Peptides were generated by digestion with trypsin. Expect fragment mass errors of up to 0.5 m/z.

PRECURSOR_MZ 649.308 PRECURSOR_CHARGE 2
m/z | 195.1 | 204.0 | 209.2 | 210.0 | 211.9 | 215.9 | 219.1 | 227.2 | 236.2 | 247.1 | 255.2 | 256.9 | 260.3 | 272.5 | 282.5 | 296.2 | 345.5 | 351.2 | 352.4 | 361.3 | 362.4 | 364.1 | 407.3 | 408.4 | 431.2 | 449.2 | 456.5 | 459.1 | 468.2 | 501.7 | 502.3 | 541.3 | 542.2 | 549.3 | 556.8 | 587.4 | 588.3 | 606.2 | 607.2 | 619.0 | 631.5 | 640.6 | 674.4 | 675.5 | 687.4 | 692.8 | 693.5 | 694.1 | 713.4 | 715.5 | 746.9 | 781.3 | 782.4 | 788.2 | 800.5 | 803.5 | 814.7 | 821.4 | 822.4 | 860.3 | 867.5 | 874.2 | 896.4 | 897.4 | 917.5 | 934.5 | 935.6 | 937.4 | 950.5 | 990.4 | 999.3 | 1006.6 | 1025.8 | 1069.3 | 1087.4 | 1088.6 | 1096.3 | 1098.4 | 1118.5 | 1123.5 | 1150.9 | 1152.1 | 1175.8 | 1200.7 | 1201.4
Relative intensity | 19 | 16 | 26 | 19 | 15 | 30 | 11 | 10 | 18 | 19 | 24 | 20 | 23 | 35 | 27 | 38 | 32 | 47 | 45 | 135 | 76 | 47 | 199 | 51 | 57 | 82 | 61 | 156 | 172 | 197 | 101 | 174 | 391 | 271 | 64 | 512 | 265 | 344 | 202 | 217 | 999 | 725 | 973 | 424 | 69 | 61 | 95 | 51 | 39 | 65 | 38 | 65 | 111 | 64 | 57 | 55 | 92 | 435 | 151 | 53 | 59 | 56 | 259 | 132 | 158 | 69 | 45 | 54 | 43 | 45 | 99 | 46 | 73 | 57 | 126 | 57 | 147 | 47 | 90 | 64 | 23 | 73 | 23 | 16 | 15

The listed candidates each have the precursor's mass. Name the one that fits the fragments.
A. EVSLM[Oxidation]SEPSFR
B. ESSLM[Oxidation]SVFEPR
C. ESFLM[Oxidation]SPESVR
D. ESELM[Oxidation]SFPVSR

The answer is C.

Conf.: 0.99
Ions assigned: 361.3 = y3, 587.4 = y5, 674.4 = y6, 821.4 = y7, 934.5 = y8, 468.2 = y8 2+, 541.3 = y9 2+, 364.1 = b3, 937.4 = b8, 1123.5 = b10, 803.5 = y7-H2O, 917.5 = y8-NH3, 459.1 = b4-H2O, 606.2 = b5-H2O, 693.5 = b6-H2O, 449.2 = a4, 640.6 = p-H2O 2+, 588.3 = y5 iso1, 675.5 = y6 iso1, 822.4 = y7 iso1, 935.6 = y8 iso1